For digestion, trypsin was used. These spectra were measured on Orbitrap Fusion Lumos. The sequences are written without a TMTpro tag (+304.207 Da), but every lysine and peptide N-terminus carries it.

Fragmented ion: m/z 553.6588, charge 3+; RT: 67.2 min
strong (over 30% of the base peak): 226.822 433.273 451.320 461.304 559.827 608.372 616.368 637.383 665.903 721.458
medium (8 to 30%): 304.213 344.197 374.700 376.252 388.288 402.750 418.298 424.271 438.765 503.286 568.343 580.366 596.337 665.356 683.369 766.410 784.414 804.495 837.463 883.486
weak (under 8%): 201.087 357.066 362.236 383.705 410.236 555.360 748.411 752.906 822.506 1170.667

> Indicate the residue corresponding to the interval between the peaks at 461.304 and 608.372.
The difference is 147.068, which corresponds to phenylalanine (F), residue mass 147.068.

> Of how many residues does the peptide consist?
Number of residues: 10.

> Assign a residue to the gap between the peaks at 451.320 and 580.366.
With a residue mass of 129.043, glutamate (E) matches the gap of 129.046.

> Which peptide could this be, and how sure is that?
GVFLTAEGEK, 0.99

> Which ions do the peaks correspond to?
[(451.32, "y1"), (580.37, "y2"), (637.38, "y3"), (837.46, "y5"), (362.24, "b1"), (461.30, "b2"), (608.37, "b3"), (721.46, "b4"), (822.51, "b5"), (748.41, "y4-18"), (804.50, "b5-18"), (201.09, "internal AE")]
Probably mixed in: AGYSTVVLIEGPDKR, charge 4, m/z 554.08; its peaks: b2 433.27, b3 596.34, b4 683.37, b5 784.41, b6 883.49